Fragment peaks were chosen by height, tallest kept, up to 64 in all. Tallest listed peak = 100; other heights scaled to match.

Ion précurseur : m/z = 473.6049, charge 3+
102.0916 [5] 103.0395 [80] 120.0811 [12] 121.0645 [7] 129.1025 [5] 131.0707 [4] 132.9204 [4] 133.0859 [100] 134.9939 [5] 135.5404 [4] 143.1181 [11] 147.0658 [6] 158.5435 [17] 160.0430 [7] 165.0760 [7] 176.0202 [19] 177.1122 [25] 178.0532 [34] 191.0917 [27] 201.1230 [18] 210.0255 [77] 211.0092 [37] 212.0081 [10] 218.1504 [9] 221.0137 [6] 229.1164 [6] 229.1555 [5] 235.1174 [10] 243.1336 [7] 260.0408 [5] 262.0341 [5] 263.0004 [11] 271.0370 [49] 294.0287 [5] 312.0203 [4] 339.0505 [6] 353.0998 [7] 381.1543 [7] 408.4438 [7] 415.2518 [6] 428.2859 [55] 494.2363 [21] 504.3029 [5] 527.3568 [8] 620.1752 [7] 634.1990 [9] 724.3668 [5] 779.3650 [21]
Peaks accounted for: {"y2": 218.1504, "y4": 428.2859, "y5": 527.3568, "b3": 381.1543, "b4": 494.2363, "b7": 779.3650, "y1-H2O": 129.1025, "y2-NH3": 201.1230}
Proposed peptide: NHEIIGDIVPLAK
Conf.: very high
Could also be: none close
Molecular formula: C64H107N17O19
Mass error: -0.0 ppm
Protein: Imidazole glycerol phosphate synthase subunit HisF (hisF, P60665)
Taxon: Escherichia coli
Order not shown by the fragments: N1-E3, I5-D7, P10-L11, A12-K13

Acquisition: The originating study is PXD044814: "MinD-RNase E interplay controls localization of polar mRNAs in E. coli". The sample under study is from Escherichia coli. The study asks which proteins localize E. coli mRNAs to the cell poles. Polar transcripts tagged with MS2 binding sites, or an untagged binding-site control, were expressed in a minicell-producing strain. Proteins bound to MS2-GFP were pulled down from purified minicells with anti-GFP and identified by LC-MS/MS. Sample conditions: strain: chi1488 (minicell-producing); material: minicells (cell poles); extract: anti-GFP pull-down of MS2-GFP-bound RNA, on-bead tryptic digest. The peptides result from digestion with trypsin. The peptides were measured on Q Exactive Plus. Multiply charged fragments may be listed at their singly charged m/z, since the data were charge-deconvoluted.